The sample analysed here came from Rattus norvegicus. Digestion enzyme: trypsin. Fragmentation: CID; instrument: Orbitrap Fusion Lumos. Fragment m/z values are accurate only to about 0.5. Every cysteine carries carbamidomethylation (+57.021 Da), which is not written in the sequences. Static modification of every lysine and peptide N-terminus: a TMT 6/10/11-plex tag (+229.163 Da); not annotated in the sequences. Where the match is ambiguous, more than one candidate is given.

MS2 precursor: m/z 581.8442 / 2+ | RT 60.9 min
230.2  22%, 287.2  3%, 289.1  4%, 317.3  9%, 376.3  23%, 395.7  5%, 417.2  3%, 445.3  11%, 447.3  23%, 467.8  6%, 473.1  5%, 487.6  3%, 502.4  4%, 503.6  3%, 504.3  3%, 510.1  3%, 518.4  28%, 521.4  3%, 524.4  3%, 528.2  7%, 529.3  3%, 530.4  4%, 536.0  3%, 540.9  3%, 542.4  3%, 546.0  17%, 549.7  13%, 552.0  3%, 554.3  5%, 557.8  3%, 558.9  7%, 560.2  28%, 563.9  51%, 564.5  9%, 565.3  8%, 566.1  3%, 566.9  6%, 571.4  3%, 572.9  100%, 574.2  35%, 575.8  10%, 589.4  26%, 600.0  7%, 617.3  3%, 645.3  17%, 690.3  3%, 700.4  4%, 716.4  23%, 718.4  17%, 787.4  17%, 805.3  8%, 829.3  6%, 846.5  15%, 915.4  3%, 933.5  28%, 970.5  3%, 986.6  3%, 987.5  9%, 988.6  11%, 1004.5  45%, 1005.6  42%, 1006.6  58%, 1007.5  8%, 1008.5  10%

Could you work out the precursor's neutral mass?
1161.674 Da, found by subtracting 1.00728 from the m/z and multiplying the difference by 2.

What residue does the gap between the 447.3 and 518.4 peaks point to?
The match is alanine (A): gap 71.1, residue mass 71.0.

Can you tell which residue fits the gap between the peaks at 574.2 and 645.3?
The gap is 71.1, which matches alanine (A), residue mass 71.0.

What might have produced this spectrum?
SQEAAAK
How sure: confident, 99%
Alternatives: none in contention

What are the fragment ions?
289.1 → a1
317.3 → b1
376.3 → y1
417.2 → a2
445.3 → b2
447.3 → y2
518.4 → y3
571.4 → y4-H2O
572.9 → parent-H2O^2
574.2 → b3
589.4 → y4
617.3 → a4
645.3 → b4
700.4 → y5-H2O
716.4 → b5
718.4 → y5
787.4 → b6
846.5 → y6

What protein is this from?
Major vault protein (Mvp, Q62667), residues 668 to 674.

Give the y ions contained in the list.
y1, y2, y3, y4, y5 and y6.

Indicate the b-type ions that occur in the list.
b1, b2, b3, b4, b5 and b6.